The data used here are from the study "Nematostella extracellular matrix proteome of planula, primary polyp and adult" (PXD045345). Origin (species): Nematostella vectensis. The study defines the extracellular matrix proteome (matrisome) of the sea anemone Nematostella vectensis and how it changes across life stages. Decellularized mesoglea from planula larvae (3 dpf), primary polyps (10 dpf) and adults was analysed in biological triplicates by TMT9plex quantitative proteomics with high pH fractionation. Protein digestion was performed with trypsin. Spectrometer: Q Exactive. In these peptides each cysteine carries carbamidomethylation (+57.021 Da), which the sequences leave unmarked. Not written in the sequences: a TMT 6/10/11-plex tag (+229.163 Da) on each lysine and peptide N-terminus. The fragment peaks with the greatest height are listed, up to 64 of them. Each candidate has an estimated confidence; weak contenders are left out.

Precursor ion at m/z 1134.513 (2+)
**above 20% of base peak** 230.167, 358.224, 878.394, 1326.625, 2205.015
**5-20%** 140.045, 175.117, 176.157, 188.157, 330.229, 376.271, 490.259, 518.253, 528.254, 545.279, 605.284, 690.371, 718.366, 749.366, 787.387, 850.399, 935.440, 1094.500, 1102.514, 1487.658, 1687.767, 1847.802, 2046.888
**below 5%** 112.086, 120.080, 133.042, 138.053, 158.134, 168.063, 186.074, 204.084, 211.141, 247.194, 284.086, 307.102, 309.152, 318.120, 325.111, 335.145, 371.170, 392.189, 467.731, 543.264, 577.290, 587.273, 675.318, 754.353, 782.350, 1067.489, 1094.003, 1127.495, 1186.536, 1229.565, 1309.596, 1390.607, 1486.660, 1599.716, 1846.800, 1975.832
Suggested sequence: QCSLCPPNM[Oxidation]WGFPLCR
Estimated probability: 90%
Calculated monoisotopic mass: 2267.0311 Da
Bond coverage: 11 of 15
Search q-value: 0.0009
Protein: Laminin subunit beta-1 (NEMVEDRAFT_v1g187372, A7S9X8)
Protein's organism: Nematostella vectensis
Fragment matches:
- tag ion, 230.167
- b5, 878.394
- y11-CH4SO, 1326.625
- b1, 358.224
- b3, 605.284
- y1, 175.117
- a5, 850.399
- b4, 718.366
- b2, 518.253
- y4, 545.279
- a4, 690.371
- a1, 330.229
- y4-NH3, 528.254
- y6, 749.366
- a2, 490.259
- y7, 935.440
- p-CH4SO++, 1102.514
- y2-NH3, 318.120
- y12-CH4SO, 1486.660
- a3, 577.290
- imm(C(cam)), 133.042
- internal PPN, 309.152
- y10-CH4SO, 1229.565
- imm(R-NH3), 112.086
- b3-H2O, 587.273
- b8, 1186.536
- y2, 335.145
- internal LCP, 371.170
- y5-NH3, 675.318
- y15-CH4SO, 1846.800
- imm(F), 120.080